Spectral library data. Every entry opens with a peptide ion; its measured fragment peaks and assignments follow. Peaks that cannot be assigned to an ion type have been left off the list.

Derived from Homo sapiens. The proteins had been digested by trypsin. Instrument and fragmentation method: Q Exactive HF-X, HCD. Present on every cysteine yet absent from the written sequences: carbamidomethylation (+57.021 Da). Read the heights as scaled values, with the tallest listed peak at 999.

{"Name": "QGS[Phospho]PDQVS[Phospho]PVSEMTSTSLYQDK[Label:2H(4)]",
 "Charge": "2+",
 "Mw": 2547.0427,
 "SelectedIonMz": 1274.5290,
 "MZ": [266.17, 341.15, 377.20, 394.22, 548.14, 557.29, 565.17, 670.37, 676.20, 694.32, 757.40, 775.27, 858.46, 945.48, 1046.53, 1049.51, 1177.57, 1306.61, 1393.65, 1589.77, 1658.79, 1756.77, 1757.84],
 "rel_int": [195, 276, 192, 305, 266, 640, 352, 227, 293, 220, 390, 237, 248, 397, 475, 292, 494, 336, 999, 785, 475, 213, 508],
 "ann": ["y2", "int(PDQ)", "y3-17", "y3", "b5-17", "y4", "b5", "y5", "b6-17", "b7-98", "y6", "b7-17", "y7", "y8", "y9", "y19-98^2+", "y10", "y11", "y12", "y14", "y15-98", "y15", "y16-98"]}
Probability correct: 99%